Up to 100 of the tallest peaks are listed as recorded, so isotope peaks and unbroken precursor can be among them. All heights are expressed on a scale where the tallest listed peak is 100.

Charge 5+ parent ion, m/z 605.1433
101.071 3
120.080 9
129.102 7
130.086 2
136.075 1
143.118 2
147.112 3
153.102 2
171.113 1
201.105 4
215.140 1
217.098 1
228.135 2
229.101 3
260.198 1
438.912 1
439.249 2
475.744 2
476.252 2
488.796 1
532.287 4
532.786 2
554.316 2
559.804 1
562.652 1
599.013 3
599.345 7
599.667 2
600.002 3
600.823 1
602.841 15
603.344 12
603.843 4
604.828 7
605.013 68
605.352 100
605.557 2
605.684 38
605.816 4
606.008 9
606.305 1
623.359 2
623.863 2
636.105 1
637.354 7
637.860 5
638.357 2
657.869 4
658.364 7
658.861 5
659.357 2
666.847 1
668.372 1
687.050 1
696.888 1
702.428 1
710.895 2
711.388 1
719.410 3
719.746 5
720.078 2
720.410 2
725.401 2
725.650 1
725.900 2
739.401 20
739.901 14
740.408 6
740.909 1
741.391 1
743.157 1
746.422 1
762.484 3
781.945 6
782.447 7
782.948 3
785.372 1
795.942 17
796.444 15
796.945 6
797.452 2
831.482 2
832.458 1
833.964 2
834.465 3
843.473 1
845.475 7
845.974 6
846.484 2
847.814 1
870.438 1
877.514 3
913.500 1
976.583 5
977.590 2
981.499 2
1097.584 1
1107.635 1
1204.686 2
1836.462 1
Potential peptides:
#1 FFRLDRDIPIFGLVQPMVDGGKLFLK: 0.99
Modifications: none | Molecular formula: C144H225N35O34S | Explained intensity: 41% | Bond coverage: 14 of 25 | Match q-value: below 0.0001 | Order not shown by the fragments: F1-D7, P9-I10, G20-F24
Fragment assignments:
ion	m/z
imm. Q	101.071
imm. F	120.080
y1-H2O	129.102
y1-NH3	130.086
int GL-CO	143.118
y1	147.112
int GL	171.113
int PM-CO	201.105
int VQ	228.135
int PM	229.101
y2	260.198
b7 2+	475.744
y9 2+	488.796
b8 2+	532.287
b8 2+ 13C	532.786
y10 2+	554.316
y11 2+	602.841
y11 2+ 13C	603.344
y11 2+ 13C2	603.843
b10 2+	637.354
b10 2+ 13C	637.860
b10 2+ 13C2	638.357
y12-H2O 2+	657.869
y12-NH3 2+	658.364
y12-NH3 2+ 13C	658.861
y12-NH3 2+ 13C2	659.357
b11 2+	710.895
b12 2+	739.401
b12 2+ 13C	739.901
b12 2+ 13C2	740.408
b12 2+ 13C3	740.909
y7	762.484
b13 2+	795.942
b13 2+ 13C	796.444
b13 2+ 13C2	796.945
b13 2+ 13C3	797.452
b14 2+	845.475
b14 2+ 13C	845.974
y8	877.514
y9	976.583
y9 13C	977.590
y10	1107.635
y11	1204.686

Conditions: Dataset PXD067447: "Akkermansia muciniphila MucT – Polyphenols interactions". Sampled organism(s): Akkermansia muciniphila ATCC BAA-835. Experimental condition: strain: MucT (ATCC BAA-835); material: cells; medium: basal medium; treatment: vehicle control; time: 12 h. Digestion: trypsin. Spectra were recorded on Orbitrap Exploris 480 using HCD fragmentation.